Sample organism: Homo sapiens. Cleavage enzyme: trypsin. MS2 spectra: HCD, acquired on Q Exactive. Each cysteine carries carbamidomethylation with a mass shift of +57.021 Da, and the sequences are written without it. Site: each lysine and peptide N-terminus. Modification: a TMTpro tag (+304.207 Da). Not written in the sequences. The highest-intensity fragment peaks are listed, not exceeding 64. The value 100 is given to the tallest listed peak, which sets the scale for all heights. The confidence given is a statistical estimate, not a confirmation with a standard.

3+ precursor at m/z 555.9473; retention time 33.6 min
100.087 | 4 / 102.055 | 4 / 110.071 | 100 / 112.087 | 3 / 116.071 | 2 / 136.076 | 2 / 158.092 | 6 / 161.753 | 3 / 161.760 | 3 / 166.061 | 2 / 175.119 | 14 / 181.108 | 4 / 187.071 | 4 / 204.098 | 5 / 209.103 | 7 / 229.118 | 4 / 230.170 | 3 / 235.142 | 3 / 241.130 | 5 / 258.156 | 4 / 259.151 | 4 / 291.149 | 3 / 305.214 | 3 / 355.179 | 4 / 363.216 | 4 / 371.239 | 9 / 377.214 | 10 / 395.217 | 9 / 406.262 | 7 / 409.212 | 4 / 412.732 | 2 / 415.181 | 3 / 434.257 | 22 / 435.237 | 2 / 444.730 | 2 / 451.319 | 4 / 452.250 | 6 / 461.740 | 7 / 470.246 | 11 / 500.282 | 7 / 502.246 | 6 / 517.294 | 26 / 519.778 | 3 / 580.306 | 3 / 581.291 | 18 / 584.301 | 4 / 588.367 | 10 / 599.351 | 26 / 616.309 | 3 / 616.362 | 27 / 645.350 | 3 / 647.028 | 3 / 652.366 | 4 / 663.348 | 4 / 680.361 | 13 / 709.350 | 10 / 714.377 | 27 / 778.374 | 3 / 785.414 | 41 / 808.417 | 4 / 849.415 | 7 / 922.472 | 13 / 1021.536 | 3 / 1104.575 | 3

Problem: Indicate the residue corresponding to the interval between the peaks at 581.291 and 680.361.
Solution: A gap of 99.070 fits valine (V), residue mass 99.068.

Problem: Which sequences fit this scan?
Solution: EM(ox)VHADVELM(ox)R
Assignment confidence: 99%

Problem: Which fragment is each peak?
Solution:
| m/z | ion |
|---|---|
| 102.055 | imm E |
| 110.071 | imm H |
| 112.087 | imm R-NH3 |
| 158.092 | y1-NH3 |
| 175.119 | y1 |
| 258.156 | y2-CH4SO |
| 305.214 | whole tag |
| 371.239 | y3-CH4SO |
| 406.262 | a1 |
| 409.212 | b4 2+ |
| 415.181 | int ADVE |
| 434.257 | b1 |
| 435.237 | y3 |
| 444.730 | b5 2+ |
| 500.282 | y4-CH4SO |
| 502.246 | b6 2+ |
| 517.294 | b2-CH4SO |
| 581.291 | b2 |
| 599.351 | y5-CH4SO |
| 616.362 | b3-CH4SO |
| 652.366 | a3 |
| 663.348 | y5 |
| 680.361 | b3 |
| 714.377 | y6-CH4SO |
| 778.374 | y6 |
| 785.414 | y7-CH4SO |
| 849.415 | y7 |
| 922.472 | y8-CH4SO |
| 1021.536 | y9-CH4SO |

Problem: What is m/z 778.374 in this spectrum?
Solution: What appears at m/z 778.374 is y6, namely the last 6 residues (DVELMR), charge 1+.

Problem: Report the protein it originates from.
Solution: GDP-mannose 4,6 dehydratase (GMDS, O60547), residues 357 to 367.

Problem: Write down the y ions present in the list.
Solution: y1, y3, y5, y6 and y7.

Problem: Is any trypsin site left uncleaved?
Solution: Zero.